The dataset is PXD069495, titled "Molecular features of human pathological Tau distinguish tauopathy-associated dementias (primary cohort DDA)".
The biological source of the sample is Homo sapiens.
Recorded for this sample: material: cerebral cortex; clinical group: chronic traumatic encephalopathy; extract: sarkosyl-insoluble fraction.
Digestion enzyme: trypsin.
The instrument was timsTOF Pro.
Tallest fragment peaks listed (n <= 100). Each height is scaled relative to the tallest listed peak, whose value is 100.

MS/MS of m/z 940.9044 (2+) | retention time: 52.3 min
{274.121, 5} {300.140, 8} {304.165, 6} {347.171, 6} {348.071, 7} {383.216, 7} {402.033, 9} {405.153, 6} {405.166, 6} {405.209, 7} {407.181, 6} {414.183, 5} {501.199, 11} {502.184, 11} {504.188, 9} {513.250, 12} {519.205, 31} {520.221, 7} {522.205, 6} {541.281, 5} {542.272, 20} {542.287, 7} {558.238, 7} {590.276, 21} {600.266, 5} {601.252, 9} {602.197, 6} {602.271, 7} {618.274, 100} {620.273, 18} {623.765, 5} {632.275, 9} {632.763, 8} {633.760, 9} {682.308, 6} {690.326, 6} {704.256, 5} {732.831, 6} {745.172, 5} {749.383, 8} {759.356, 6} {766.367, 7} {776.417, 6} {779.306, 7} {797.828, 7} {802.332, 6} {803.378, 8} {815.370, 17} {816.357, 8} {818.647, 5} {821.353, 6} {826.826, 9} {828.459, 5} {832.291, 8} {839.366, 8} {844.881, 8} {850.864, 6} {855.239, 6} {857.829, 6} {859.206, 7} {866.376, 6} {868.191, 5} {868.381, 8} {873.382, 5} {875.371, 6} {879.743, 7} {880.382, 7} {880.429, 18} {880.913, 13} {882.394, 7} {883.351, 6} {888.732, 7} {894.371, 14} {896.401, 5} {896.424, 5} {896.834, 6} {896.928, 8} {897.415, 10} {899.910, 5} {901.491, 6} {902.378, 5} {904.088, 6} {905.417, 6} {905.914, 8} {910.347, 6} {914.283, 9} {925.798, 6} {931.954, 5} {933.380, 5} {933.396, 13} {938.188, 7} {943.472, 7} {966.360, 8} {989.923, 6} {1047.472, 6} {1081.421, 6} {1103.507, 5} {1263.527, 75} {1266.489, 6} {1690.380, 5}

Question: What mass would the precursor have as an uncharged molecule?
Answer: In daltons, 1879.794, from (m/z − 1.00728) × 2.

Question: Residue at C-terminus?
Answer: Arginine, i.e. R.

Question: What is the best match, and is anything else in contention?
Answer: C(+71.04)VMNVPSLC(+47.98)GTDHTER 90%

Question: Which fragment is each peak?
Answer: 274.121 = b2; 304.165 = y2; 405.166 = b3; 405.209 = y3; 501.199 = b4-H2O; 502.184 = b4-NH3; 519.205 = b4; 542.272 = y4; 590.276 = a5; 600.266 = b5-H2O; 601.252 = b5-NH3; 618.274 = b5; 623.765 = y11-NH3^2; 632.275 = y11^2; 815.370 = y7; 844.881 = y15-H2O^2; 897.415 = b8-H2O; 966.360 = y8; 1263.527 = y11

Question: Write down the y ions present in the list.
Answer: y2, y3, y4, y7, y8 and y11.

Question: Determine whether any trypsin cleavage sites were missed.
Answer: Missed sites: 0.

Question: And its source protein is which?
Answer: Protein kinase C beta type (PRKCB, P05771), residues 143 to 158.

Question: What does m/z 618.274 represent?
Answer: Peak m/z 618.274 -> b5: the first 5 residues (CVMNV), charge 1+.